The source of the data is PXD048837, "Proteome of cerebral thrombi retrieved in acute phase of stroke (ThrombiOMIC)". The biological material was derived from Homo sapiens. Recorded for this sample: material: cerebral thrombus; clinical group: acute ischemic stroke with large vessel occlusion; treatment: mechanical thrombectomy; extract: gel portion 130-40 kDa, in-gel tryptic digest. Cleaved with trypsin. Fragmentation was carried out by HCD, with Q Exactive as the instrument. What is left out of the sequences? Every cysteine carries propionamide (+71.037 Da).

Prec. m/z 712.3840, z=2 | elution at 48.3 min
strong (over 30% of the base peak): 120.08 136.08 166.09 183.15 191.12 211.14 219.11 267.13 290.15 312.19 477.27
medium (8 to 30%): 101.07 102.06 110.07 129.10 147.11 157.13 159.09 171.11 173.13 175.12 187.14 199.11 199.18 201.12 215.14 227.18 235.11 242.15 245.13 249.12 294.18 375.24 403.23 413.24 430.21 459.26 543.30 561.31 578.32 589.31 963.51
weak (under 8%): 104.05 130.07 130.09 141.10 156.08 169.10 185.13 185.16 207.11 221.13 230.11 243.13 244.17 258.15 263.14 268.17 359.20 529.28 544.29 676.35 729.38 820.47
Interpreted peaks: 166.09 is y1 +F, 267.13 is y2 +T, 477.27 is y4 +PL, 578.32 is y5 +T, 219.11 is b2 +AF, 290.15 is b3 +A, 403.23 is b4 +L, 589.31 is b5 +W, 676.35 is b6 +S, 249.12 is y2-H2O, 459.26 is y4-H2O, 729.38 is b7-H2O, 191.12 is a2, 375.24 is a4, 561.31 is a5, 157.13 is int. AL-CO, 171.11 is int. AV, 173.13 is int. VT-CO, 183.15 is int. PL-CO, 185.13 is int. AL, 187.14 is int. LT-CO, 199.11 is int. TP, 201.12 is int. VT, 211.14 is int. PL, 215.14 is int. LT, 258.15 is int. SAV, 294.18 is int. TPL-H2O, 312.19 is int. TPL, 413.24 is int. TPLT, 120.08 is imm(F), 159.09 is imm(W)
Candidates:
1. AFALWSAVTPLTF	high, 99%
Chemical formula: C71H102N14O17 | Share of listed intensity explained: 70% | Bonds covered: 9 of 12 | Organism: Homo sapiens | Observed mass: 1422.753 Da | Peptide ends: one end was not made by the enzyme